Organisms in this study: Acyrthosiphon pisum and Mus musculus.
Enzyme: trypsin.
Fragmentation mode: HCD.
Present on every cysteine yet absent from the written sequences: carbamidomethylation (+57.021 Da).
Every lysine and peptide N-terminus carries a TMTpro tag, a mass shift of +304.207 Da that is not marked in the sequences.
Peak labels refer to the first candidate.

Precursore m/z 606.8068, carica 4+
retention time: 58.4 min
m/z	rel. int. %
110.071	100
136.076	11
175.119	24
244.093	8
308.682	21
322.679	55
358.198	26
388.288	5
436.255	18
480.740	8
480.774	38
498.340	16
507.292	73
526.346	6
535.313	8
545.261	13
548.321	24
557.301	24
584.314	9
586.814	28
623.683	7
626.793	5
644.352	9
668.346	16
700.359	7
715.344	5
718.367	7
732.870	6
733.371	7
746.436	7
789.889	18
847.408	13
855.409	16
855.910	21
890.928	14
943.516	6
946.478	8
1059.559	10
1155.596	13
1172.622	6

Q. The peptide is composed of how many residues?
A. 18 residues.

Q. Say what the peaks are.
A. 175.119 (y(1) +R); 480.774 (y(8)(2+)); 1172.622 (y(10) +PD); 586.814 (y(10)(2+)); 668.346 (y(11)(2+) +Y); 732.870 (y(12)(2+) +E); 789.889 (y(13)(2+) +N); 855.409 (y(14)(2+) +M); 890.928 (y(15)(2+) +A); 436.255 (b(1) +M); 507.292 (b(2) +A); 644.352 (b(3) +H); 322.679 (b(3)(2+)); 358.198 (b(4)(2+) +A); 480.740 (b(6)(2+) +MN); 545.261 (b(7)(2+) +E); 626.793 (b(8)(2+) +Y); 526.346 (y(4)-NH3); 943.516 (y(8)-NH3); 1155.596 (y(10)-NH3); 244.093 (int. NE); 110.071 (H immonium); 136.076 (Y immonium); 733.371 (y(12)(2+)+i); 855.910 (y(14)(2+)+i)

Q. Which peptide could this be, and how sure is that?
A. MAHAMNEYPDSCAVLVRR, 0.99